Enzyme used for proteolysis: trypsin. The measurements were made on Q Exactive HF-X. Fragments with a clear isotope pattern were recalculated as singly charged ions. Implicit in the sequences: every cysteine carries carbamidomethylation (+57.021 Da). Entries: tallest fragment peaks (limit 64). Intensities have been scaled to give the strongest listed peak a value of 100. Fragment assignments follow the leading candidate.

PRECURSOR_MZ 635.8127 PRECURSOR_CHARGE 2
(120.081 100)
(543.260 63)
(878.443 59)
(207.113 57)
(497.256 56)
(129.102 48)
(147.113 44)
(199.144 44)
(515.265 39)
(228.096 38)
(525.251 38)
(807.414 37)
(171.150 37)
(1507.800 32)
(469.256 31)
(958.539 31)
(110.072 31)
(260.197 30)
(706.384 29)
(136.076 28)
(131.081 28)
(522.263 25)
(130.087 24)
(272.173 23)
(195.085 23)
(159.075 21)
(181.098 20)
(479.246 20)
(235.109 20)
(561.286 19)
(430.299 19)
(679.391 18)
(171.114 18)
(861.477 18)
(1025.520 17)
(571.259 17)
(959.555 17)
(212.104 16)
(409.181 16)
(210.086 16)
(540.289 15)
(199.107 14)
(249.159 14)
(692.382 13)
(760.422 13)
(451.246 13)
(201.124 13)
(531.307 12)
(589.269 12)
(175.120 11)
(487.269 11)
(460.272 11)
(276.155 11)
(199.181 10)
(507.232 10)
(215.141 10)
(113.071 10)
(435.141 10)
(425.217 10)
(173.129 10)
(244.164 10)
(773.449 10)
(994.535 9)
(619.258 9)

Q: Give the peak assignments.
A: 147.113 y1 +K, 260.197 y2 +L, 430.299 y4 +GI, 692.382 y6 +MM, 807.414 y7 +D, 878.443 y8 +A, 1025.520 y9 +F, 159.075 b2 +AS, 129.102 y1-H2O, 130.087 y1-NH3, 228.096 b3-H2O, 131.081 a2, 120.081 imm(F)

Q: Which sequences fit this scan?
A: ASSFADMMGILK (prob. 99%)

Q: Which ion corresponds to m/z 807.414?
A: Identity of m/z 807.414: y7 - the last 7 residues (DMMGILK), charge 1+.

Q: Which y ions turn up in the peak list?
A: y1, y2, y4, y6, y7, y8 and y9.

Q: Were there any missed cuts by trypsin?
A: No missed sites.

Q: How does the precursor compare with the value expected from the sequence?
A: m/z calculated: 635.8121. Resulting error: +0.9 ppm.